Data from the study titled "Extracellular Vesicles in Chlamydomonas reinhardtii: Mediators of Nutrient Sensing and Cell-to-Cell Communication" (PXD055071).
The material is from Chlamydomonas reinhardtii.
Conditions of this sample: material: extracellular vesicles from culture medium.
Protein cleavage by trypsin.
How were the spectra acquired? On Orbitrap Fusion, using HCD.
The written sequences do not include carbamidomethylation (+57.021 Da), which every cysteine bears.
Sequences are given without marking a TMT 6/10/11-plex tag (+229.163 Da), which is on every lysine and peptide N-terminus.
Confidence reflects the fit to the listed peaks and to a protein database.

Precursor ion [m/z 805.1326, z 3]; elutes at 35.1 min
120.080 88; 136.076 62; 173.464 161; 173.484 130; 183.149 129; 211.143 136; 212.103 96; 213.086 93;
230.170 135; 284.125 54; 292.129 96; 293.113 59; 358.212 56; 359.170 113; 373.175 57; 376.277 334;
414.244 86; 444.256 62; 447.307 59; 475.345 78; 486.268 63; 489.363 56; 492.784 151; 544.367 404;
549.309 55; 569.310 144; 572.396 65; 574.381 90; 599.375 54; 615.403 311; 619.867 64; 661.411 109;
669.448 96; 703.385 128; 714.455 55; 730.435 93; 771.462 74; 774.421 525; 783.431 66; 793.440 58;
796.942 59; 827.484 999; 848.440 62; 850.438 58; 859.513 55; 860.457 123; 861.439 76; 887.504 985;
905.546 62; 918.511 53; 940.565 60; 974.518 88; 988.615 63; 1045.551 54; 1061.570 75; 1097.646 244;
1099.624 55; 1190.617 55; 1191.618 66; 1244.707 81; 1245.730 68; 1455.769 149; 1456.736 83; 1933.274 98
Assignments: 120.08 is Imm-F | 183.15 is int(LP-CO) | 211.14 is int(LP) | 213.09 is int(PD) | 230.17 is intact tag | 284.13 is int(PDA) | 358.21 is int(PIF) | 373.18 is int(ADSV) | 376.28 is y1 | 414.24 is y6++ | 447.31 is y2 | 486.27 is int(PIFQ) | 544.37 is y3 | 615.40 is y4 | 703.39 is b5 | 730.44 is y5 | 774.42 is b6 | 827.48 is y6 | 859.51 is a7 | 887.50 is b7 | 905.55 is y15++ | 940.57 is y7 | 1097.65 is b9 | 1244.71 is b10
Best hit: TADSVALPIFQTLPDAPAK [firm, 99%]
Modified residues: only the fixed ones | Chemical formula: C105[13C]8H183N23[15N]2O32 | Calculated monoisotopic mass: 2412.3670 Da | Precursor mass error: +3.7 ppm | Explained intensity: 61% | From protein: Ribosomal protein L1 (CHLRE_07g314100v5, A8I645) | Species: Chlamydomonas reinhardtii | Observed mass: 2412.376 Da